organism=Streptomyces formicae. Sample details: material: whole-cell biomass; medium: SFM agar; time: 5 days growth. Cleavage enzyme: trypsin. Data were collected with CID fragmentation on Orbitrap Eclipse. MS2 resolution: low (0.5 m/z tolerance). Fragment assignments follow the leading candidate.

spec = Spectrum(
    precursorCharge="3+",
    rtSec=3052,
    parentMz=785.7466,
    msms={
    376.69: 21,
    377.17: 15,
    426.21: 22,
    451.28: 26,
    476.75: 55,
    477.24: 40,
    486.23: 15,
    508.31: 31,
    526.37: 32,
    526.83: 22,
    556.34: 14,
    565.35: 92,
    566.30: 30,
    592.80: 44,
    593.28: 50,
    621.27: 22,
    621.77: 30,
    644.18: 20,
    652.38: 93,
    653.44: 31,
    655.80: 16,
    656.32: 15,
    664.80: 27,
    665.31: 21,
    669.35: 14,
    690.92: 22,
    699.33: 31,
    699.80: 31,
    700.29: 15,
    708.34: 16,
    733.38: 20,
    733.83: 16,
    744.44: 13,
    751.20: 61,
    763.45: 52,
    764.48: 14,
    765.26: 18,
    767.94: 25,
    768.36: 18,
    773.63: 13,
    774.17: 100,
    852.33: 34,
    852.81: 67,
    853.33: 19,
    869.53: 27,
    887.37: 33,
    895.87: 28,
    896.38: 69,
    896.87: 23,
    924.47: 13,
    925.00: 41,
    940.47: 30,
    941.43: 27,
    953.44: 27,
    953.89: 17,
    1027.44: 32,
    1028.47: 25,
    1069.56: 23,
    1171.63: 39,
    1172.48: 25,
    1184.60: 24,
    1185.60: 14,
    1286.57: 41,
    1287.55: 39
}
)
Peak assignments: 451.28 y1; 486.23 b7²⁺; 508.31 y2; 556.34 b3; 565.35 y3; 566.30 y3 isotope; 593.28 b9²⁺; 621.77 b10²⁺; 652.38 y4; 653.44 y4 isotope; 655.80 b11-H2O²⁺; 664.80 b11²⁺; 669.35 b4; 699.33 b12-H2O²⁺; 708.34 b12²⁺; 852.81 b14²⁺; 869.53 b6; 896.38 b15²⁺; 924.47 b16²⁺; 940.47 y6; 953.44 b17²⁺; 1027.44 y7; 1028.47 y7 isotope; 1069.56 b8; 1171.63 y9; 1172.48 y9 isotope; 1184.60 b9; 1185.60 b9 isotope; 1286.57 y10; 1287.55 y10 isotope
Interpretation: (tmtpro)-GGHLTVTVDGSSC(cam)QSGGK(tmtpro) (confident, 99%)
Elemental formula: C85[13C]14H165N25[15N]4O34S
Calculated mass: 2354.2146 Da
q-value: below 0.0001
Protein: Integral membrane protein (KY5_7417, A0A291QLW6)
Protein positions: 48-65
Residues whose order the peaks leave open: G1-H3, T5-V6, C13-Q14